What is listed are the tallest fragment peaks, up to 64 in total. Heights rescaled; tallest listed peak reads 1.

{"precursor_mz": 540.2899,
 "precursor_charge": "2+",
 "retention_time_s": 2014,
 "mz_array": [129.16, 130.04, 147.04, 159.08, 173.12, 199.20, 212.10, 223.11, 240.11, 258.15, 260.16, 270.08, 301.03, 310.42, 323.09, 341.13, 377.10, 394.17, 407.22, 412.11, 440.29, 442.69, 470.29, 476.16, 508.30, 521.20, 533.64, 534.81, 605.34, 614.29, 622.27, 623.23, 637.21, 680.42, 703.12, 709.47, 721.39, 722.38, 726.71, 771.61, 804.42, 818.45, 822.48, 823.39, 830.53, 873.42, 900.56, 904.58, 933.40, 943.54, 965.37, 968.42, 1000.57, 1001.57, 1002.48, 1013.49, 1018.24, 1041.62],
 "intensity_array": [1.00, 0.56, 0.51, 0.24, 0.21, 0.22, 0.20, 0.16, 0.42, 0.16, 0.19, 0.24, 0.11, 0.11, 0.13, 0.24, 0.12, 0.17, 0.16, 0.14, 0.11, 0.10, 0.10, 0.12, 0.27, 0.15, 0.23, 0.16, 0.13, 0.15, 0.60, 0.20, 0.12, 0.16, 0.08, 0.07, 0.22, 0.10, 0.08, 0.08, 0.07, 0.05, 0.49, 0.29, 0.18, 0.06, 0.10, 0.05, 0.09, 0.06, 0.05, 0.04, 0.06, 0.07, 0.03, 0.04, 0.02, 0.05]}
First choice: EQTVNTFLK 99%
PTMs: none
Monoisotopic mass: 1078.5659 Da
Precursor mass error: -0.6 ppm
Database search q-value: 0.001
Protein match: Leukotriene A-4 hydrolase (lta4h.L, Q6IP81)
Position in protein: 579-587
Assigned peaks: 129.16 = y(1)-H2O, 147.04 = y(1), 240.11 = b(2)-H2O, 258.15 = b(2), 260.16 = y(2), 341.13 = b(3)-H2O, 407.22 = y(3), 508.30 = y(4), 605.34 = y(5)-NH3, 622.27 = y(5), 623.23 = y(5) isotope, 721.39 = y(6), 722.38 = y(6) isotope, 804.42 = y(7)-H2O, 822.48 = y(7), 823.39 = y(7) isotope, 933.40 = b(8)

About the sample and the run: The sample under study is from Xenopus laevis. Experimental condition: material: egg extract; extract: biotinylated H3.3 N-terminal tail peptide pull-down, streptavidin beads. The digestion used trypsin. Spectra from Orbitrap Fusion, fragmentation method HCD. Expect fragment mass errors of up to 0.5 m/z.